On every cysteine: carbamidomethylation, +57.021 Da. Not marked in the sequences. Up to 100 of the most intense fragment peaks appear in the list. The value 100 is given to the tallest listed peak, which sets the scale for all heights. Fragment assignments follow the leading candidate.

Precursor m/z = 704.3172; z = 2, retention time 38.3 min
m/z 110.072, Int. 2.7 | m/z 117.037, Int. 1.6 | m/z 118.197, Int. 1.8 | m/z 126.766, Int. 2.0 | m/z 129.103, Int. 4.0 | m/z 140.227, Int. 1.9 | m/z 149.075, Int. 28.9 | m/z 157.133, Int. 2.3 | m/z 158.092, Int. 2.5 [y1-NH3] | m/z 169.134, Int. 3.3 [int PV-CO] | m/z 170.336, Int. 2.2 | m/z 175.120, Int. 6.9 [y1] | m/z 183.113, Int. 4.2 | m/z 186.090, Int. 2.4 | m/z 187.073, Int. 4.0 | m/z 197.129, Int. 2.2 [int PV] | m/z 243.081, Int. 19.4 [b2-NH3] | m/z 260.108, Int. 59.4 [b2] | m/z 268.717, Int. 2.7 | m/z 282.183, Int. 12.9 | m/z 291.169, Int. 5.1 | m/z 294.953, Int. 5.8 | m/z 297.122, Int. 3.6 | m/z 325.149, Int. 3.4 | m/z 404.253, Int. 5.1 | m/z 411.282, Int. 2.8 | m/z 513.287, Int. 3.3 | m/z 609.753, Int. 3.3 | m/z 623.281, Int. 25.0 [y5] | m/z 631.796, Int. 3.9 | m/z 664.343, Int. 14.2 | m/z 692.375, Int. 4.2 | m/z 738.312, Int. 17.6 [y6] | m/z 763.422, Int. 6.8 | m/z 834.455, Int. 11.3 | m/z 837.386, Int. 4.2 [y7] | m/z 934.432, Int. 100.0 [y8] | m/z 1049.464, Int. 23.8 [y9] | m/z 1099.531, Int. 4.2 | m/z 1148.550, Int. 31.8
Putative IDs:
- MQVDPVDMESTR (prob. 99%)
Mass error: +2.0 ppm
Matched intensity: 59%
Bond coverage: 7 of 11
Protein match: Histone-lysine N-methyltransferase SUV39H1 (SUV39H1, O43463)
Location: 367-378
Order taken from the database: M1-Q2, M8-T11

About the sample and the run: Taxon: Homo sapiens. Fragmentation = HCD.